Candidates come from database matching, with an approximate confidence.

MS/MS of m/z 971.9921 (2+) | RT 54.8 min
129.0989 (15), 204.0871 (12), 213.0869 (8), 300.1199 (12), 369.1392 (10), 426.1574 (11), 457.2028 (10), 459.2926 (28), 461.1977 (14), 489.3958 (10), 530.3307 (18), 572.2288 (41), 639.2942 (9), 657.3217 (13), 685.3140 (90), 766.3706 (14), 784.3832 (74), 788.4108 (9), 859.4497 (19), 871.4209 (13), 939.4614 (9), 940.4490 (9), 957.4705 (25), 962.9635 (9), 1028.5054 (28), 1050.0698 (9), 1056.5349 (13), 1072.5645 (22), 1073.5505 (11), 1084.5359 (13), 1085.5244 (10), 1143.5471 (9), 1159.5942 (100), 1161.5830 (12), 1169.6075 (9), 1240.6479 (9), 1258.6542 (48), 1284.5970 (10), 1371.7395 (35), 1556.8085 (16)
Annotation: 459.2926 = y4, 530.3307 = y5 +A, 788.4108 = y7 +EE, 859.4497 = y8 +A, 1072.5645 = y11 +GGV, 1159.5942 = y12 +S, 1258.6542 = y13 +V, 1371.7395 = y14 +L, 1556.8085 = y16 +GQ, 213.0869 = b2 +DP, 300.1199 = b3 +S, 572.2288 = b6 +SGQ, 685.3140 = b7 +L, 784.3832 = b8 +V, 871.4209 = b9 +S, 1084.5359 = b12 +GGV, 1284.5970 = b14 +AE, 1240.6479 = y13-H2O, 369.1392 = b4-H2O, 426.1574 = b5-H2O, 766.3706 = b8-H2O, 657.3217 = a7, 1056.5349 = a12, 457.2028 = internal PSSGQ
Shortlist:
1. DPSSGQLVSGGVAEEAKQAL - very high
Modifications: none; Explained intensity: 76%; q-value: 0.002; Measured neutral mass: 1941.970 Da

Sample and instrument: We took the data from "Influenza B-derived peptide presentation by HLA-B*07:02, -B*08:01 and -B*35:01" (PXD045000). Sample organism: Homo sapiens. The study identifies influenza B virus peptides presented by HLA-B*07:02, -B*08:01 and -B*35:01, using C1R B-lymphoblastoid cells transfected with each allele, infected with influenza B or left uninfected, and profiling HLA class I immunopeptidomes. This deposit holds the uninfected C1R.B*07:02 and C1R.B*35:01 samples, each split into 9 peptide fraction pools. Undigested sample; no protease applied. Recorded on Q Exactive.